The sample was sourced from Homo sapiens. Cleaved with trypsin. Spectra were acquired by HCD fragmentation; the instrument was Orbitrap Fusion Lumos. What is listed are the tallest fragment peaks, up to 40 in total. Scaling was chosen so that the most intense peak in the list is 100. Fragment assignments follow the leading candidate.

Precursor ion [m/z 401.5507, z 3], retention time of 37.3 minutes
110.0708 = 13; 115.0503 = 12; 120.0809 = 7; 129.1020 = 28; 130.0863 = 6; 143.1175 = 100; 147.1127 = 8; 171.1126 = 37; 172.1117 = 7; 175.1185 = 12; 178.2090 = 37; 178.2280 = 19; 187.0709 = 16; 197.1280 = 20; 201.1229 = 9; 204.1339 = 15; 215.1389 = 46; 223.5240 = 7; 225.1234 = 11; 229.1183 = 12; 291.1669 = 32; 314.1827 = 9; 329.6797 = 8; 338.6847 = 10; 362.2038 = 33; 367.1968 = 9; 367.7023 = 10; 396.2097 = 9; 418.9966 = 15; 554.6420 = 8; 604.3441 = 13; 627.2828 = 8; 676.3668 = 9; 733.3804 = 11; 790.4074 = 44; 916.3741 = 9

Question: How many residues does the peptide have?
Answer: A total of 11 residues.

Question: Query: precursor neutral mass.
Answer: 1201.630 Da, obtained as 3 × (m/z − 1.00728).

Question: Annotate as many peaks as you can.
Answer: 129.1020 is y1-18; 130.0863 is y1-17; 143.1175 is a2; 147.1127 is y1; 171.1126 is b2; 187.0709 is int. GE; 201.1229 is int. VE-28; 204.1339 is y2; 229.1183 is int. VE; 291.1669 is y3; 314.1827 is int. K[GG]A; 362.2038 is y4; 367.1968 is y6(2+); 604.3441 is y5; 733.3804 is y6; 790.4074 is y7

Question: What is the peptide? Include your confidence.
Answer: AVELGEK[GG]ASGK [0.99]